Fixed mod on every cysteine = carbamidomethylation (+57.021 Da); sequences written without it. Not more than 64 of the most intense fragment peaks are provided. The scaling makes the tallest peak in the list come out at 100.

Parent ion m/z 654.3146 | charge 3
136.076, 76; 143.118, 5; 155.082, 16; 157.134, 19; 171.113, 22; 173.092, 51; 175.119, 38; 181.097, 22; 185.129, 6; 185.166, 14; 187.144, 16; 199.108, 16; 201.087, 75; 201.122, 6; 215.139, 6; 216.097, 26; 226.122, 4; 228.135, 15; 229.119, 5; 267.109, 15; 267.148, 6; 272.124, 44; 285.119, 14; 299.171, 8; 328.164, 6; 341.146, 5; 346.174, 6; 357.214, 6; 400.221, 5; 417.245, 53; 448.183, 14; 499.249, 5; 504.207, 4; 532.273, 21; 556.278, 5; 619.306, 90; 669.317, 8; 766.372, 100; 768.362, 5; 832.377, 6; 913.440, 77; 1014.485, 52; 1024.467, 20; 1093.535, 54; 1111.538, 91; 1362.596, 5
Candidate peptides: {"AEAINTSYPTFFSDLER": "99%"}
Modified residues: none | Elemental formula: C88H129N21O30 | Calculated monoisotopic mass: 1959.9214 Da | Matched intensity: 87% | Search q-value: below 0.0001 | Protein: 3-phosphoshikimate 1-carboxyvinyltransferase (aroA, Q8DUV8) | Taxon: Streptococcus mutans
Peak identities: {"immonium Y": 136.076, "int. AI-CO": 157.134, "int. PT-CO": 171.113, "a2+": 173.092, "y1+": 175.119, "int. PT-H2O": 181.097, "int. AI": 185.129, "int. PT": 199.108, "b2+": 201.087, "int. DL-CO": 201.122, "int. NT": 216.097, "int. IN": 228.135, "int. DL": 229.119, "b3+": 272.124, "int. AIN": 299.171, "int. PTF-H2O": 328.164, "int. PTF": 346.174, "y3-NH3+": 400.221, "y3+": 417.245, "b5+": 499.249, "y4+": 532.273, "y9++": 556.278, "y5+": 619.306, "b7-H2O+": 669.317, "y6+": 766.372, "b8-H2O+": 832.377, "y7+": 913.440, "y8+": 1014.485, "y9-H2O+": 1093.535, "y9+": 1111.538}

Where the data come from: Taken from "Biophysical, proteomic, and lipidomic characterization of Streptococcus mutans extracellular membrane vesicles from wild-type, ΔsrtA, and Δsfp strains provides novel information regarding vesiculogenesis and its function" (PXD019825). Organism of origin: Streptococcus mutans serotype C. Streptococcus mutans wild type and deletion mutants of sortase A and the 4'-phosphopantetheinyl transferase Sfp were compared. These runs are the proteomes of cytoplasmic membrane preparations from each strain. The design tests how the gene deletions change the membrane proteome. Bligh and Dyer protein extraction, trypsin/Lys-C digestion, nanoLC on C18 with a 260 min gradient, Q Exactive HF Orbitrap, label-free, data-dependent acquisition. Enzymatic digestion was performed using trypsin. MS/MS acquired on Q Exactive HF.